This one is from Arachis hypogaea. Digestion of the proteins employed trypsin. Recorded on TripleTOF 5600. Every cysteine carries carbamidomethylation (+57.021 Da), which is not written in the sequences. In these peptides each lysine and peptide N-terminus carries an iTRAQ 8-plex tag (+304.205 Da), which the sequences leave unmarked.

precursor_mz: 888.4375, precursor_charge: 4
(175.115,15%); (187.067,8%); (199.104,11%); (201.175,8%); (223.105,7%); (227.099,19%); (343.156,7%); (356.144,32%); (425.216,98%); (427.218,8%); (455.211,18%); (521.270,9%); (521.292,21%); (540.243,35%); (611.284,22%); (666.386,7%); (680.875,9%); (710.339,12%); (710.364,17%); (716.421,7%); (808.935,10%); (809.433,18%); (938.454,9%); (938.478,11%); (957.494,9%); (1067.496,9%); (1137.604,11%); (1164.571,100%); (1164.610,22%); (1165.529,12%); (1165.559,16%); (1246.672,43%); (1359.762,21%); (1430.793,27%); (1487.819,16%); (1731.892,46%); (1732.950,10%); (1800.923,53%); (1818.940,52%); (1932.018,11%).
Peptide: TDSRPSIANLAGEN(+0.98)SIIDNLPEEVVAN(+0.98)SYR
Match confidence: favoured, 80%
Could also be: TDSRPSIANLAGENSIIDN(+0.98)LPEEVVAN(+0.98)SYR - outside chance, 10%; TDSRPSIANLAGENSIIDNLPEEVVAN(+0.98)SYR selected as M+1 - outside chance, 5%
Precursor neutral mass: 3549.721 Da
Peak assignments (best match):
(175.115,15%) (y1); (187.067,8%) (?); (199.104,11%) (?); (201.175,8%) (?); (223.105,7%) (?); (227.099,19%) (?); (343.156,7%) (?); (356.144,32%) (int. PEE); (425.216,98%) (y3); (427.218,8%) (?); (455.211,18%) (?); (521.270,9%) (?); (521.292,21%) (b2); (540.243,35%) (y4); (611.284,22%) (y5); (666.386,7%) (?); (680.875,9%) (?); (710.339,12%) (y6); (710.364,17%) (?); (716.421,7%) (?); (808.935,10%) (b13++); (809.433,18%) (b13++ M+1); (938.454,9%) (y8); (938.478,11%) (?); (957.494,9%) (b16-H2O++); (1067.496,9%) (y9); (1137.604,11%) (?); (1164.571,100%) (y10); (1164.610,22%) (?); (1165.529,12%) (?); (1165.559,16%) (?); (1246.672,43%) (b9); (1359.762,21%) (b10); (1430.793,27%) (b11); (1487.819,16%) (b12); (1731.892,46%) (b14); (1732.950,10%) (?); (1800.923,53%) (b15-H2O); (1818.940,52%) (b15); (1932.018,11%) (b16).